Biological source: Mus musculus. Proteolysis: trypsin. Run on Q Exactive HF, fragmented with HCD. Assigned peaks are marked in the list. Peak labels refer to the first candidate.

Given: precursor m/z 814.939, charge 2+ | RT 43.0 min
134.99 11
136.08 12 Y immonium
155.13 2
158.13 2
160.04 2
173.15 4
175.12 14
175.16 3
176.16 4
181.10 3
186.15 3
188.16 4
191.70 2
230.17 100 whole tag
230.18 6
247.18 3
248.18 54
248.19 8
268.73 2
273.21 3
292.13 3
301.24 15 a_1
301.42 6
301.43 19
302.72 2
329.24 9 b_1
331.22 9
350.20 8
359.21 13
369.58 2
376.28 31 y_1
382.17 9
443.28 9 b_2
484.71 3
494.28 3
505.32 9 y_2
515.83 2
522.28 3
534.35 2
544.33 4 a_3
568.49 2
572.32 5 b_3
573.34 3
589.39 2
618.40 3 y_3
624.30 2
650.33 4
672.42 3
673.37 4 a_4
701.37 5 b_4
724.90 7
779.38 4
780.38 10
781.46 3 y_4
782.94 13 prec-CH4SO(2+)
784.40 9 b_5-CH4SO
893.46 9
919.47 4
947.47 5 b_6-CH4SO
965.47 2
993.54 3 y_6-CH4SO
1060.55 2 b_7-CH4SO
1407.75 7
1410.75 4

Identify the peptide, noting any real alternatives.
  [TMT6plex]-VNEEM[Oxidation]YIEK[TMT6plex] | 0.99

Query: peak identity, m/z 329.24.
Peak m/z 329.24 -> b_1: the first residue (V), charge 1+.